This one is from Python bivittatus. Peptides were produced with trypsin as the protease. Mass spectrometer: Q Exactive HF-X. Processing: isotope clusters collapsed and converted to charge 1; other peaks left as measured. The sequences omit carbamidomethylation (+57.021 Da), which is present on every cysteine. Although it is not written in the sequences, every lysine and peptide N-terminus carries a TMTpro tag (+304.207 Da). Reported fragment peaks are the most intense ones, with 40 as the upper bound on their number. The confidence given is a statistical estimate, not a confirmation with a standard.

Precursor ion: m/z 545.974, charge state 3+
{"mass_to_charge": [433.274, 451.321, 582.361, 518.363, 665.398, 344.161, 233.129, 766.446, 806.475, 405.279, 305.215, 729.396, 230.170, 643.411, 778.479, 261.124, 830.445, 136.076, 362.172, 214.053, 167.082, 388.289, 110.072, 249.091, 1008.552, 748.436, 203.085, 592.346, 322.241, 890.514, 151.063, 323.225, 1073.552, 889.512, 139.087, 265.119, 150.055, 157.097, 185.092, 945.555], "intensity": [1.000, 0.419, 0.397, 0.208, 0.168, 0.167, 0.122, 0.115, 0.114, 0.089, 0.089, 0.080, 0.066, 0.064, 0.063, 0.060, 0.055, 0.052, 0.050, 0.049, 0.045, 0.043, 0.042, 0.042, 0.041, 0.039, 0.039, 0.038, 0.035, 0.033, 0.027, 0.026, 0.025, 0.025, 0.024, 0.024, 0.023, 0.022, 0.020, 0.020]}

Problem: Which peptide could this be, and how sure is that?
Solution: QIPYTM(+15.99)MK
ID confidence: 0.98
Other candidates: none

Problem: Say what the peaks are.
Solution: {"136.076": "imm(Y)", "233.129": "int. PY-CO", "249.091": "int. TM(+15.99)", "261.124": "int. PY", "265.119": "int. YT", "305.215": "tag ion", "344.161": "int. PYT-H2O", "362.172": "int. PYT", "405.279": "a1", "433.274": "b1", "451.321": "y1", "518.363": "a2", "582.361": "y2", "643.411": "b3", "665.398": "y3-CH4SO", "729.396": "y3", "766.446": "y4-CH4SO", "778.479": "a4", "806.475": "b4", "830.445": "y4", "889.512": "b5-H2O"}

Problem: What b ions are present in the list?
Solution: b1, b3 and b4.

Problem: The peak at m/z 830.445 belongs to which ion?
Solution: m/z 830.445 = y4; the last 4 residues (TMMK), charge 1+.